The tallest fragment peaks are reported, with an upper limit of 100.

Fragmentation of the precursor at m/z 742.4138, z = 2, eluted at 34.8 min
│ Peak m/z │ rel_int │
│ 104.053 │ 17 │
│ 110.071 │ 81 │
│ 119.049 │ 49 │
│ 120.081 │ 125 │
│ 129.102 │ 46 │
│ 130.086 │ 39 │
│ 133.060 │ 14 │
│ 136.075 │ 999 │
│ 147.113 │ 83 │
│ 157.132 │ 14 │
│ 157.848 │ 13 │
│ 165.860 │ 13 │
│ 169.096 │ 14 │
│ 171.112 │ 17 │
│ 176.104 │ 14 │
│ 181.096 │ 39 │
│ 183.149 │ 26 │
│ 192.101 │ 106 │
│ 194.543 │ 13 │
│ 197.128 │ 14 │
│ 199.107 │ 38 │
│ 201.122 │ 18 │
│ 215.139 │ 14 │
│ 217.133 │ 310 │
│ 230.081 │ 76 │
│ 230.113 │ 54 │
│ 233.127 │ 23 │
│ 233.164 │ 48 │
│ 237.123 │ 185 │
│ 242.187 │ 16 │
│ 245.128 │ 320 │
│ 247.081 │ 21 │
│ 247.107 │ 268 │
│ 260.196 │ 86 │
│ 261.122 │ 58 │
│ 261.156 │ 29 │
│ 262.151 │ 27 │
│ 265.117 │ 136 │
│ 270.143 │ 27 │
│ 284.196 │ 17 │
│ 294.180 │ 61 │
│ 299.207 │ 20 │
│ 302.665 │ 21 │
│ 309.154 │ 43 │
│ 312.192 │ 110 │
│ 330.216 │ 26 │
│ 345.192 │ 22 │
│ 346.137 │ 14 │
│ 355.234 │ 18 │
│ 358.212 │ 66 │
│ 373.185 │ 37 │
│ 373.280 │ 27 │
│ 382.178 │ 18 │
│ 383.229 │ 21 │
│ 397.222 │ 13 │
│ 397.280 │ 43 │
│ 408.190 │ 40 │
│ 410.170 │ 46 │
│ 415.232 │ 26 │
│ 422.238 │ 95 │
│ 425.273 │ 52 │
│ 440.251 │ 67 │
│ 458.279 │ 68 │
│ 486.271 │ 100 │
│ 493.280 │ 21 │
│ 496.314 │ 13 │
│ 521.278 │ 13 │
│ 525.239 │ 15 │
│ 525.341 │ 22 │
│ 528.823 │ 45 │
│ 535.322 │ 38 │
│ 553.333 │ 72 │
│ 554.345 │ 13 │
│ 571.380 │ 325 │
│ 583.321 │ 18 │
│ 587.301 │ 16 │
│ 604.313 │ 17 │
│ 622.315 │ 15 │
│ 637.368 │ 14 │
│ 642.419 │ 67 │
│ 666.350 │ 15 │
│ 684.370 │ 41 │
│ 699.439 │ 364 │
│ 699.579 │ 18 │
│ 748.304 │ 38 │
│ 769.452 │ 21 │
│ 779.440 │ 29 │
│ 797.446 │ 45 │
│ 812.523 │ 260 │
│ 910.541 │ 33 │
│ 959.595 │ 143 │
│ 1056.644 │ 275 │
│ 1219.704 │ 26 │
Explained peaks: 147.113 -> y1 +K; 260.196 -> y2 +I; 373.280 -> y3 +I; 571.380 -> y5 +PT; 642.419 -> y6 +A; 699.439 -> y7 +G; 812.523 -> y8 +I; 959.595 -> y9 +F; 1056.644 -> y10 +P; 528.823 -> y10 2+; 1219.704 -> y11 +Y; 265.117 -> b2 +YT; 525.239 -> b4 +YP; 129.102 -> y1-H2O; 130.086 -> y1-NH3; 242.187 -> y2-H2O; 247.107 -> b2-H2O; 410.170 -> b3-H2O; 237.123 -> a2; 169.096 -> int(AP); 171.112 -> int(IG); 181.096 -> int(PT-H2O); 197.128 -> int(TI-H2O); 199.107 -> int(PT); 215.139 -> int(TI); 217.133 -> int(PF-CO); 233.127 -> int(YP-CO); 245.128 -> int(PF); 261.122 -> int(YP); 270.143 -> int(APT); 294.180 -> int(PTI-H2O); 312.192 -> int(PTI); 358.212 -> int(PFI); 383.229 -> int(APTI); 408.190 -> int(YPF); 415.232 -> int(PFIG); 425.273 -> int(PTII); 486.271 -> int(PFIGA); 521.278 -> int(YPFI); 583.321 -> int(PFIGAP); 120.081 -> imm. F; 136.075 -> imm. Y
Likeliest peptide: YTYPFIGAPTIIK, probability 99%
Modified residues: none
Calculated mass: 1482.8123 Da
Mass error: +0.5 ppm
Share of listed intensity explained: 75%
Protein: Ubiquitin-like protein, putative (PF3D7_0922100, Q8I2T2)
Position in protein: 582-594

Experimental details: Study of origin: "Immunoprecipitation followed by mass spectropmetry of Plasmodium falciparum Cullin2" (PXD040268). The biological source of the sample is Plasmodium falciparum 3D7. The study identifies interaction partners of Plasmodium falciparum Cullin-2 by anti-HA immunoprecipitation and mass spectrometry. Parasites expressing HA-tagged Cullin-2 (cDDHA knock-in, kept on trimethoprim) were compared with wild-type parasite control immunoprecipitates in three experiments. Sample conditions: material: asexual blood-stage parasites (saponin-isolated); genotype: PfCullin-2-cDDHA knock-in (HA-tagged); treatment: bait PfCullin-2-HA; extract: anti-HA immunoprecipitate. Proteolytic enzyme: trypsin. MS instrument: Q Exactive HF | fragmentation: HCD.